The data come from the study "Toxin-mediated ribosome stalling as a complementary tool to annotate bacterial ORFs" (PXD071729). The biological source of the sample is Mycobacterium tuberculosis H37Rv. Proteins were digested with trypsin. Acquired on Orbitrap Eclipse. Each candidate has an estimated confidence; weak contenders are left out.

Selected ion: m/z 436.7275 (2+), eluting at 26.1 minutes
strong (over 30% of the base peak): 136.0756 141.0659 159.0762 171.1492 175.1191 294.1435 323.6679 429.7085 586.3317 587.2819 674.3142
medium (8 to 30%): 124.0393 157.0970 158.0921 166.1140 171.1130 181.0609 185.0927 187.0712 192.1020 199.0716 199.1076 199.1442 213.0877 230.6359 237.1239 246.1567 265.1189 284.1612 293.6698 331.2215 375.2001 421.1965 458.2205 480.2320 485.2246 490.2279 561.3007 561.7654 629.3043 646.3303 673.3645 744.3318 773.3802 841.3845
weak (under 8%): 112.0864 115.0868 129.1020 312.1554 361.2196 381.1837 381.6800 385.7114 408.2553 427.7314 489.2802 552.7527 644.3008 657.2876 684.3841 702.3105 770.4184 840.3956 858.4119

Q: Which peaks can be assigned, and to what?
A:
* 175.12 = y(1) +R
* 246.16 = y(2) +A
* 375.20 = y(3) +E
* 490.23 = y(4) +D
* 587.28 = y(5) +P
* 294.14 = y(5)^2
* 674.31 = y(6) +S
* 773.38 = y(7) +V
* 199.14 = b(2) +VV
* 158.09 = y(1)-NH3
* 657.29 = y(6)-NH3
* 171.15 = a(2)
* 284.16 = int. VSP
* 112.09 = imm. R-NH3

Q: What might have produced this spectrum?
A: VVSPDEAR, very strong
Likely interfering peptide: TPSPNTVR [z=2] - b(2) 199.11, y(4) 489.28, y(5) 586.33, y(6) 673.36, y(7) 770.42